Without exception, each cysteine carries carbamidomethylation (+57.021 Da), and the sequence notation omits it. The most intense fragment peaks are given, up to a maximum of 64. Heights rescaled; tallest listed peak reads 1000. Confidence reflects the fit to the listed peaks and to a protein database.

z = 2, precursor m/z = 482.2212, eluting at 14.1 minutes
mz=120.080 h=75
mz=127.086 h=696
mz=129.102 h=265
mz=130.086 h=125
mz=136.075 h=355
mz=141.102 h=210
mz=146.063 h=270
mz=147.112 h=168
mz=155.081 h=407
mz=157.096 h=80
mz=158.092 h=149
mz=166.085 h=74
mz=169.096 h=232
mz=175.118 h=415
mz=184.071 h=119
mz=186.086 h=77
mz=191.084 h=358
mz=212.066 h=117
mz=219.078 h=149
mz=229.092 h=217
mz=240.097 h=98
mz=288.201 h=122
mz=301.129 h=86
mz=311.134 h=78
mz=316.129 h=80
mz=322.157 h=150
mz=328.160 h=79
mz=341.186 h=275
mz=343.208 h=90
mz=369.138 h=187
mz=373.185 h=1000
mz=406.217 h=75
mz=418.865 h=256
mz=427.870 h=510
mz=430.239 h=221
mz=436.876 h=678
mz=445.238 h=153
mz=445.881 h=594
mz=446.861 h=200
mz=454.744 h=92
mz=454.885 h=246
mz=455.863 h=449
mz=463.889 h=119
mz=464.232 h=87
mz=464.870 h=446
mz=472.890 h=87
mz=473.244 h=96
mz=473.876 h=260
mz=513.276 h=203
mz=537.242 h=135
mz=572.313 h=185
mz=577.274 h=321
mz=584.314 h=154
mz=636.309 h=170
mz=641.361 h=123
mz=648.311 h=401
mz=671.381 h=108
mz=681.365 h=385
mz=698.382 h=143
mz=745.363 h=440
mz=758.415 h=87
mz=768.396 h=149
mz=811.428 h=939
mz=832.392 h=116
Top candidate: MSPAM(+15.99)SPAR
P(correct): 99%
Formula: C38H66N12O13S2
Intensity explained: 32%
Bonds covered: 7 of 8
Species: Mus musculus
Peak assignments: 158.09 y_1-NH3, 175.12 y_1, 191.08 a_2, 219.08 b_2, 316.13 b_3, 341.19 y_7-CH4SO++, 343.21 y_3, 373.19 y_7++, 430.24 y_4, 513.28 y_5-CH4SO, 577.27 y_5, 584.31 y_6-CH4SO, 648.31 y_6, 681.37 y_7-CH4SO, 745.36 y_7, 768.40 y_8-CH4SO, 832.39 y_8

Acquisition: Species of origin: Mus musculus. Conditions of this sample: strain: C57BL/6J; material: quadriceps muscle; extract: multiplexed kinase inhibitor bead enrichment. Protein digestion was performed with trypsin. Acquisition details: instrument Q Exactive HF, fragmentation HCD.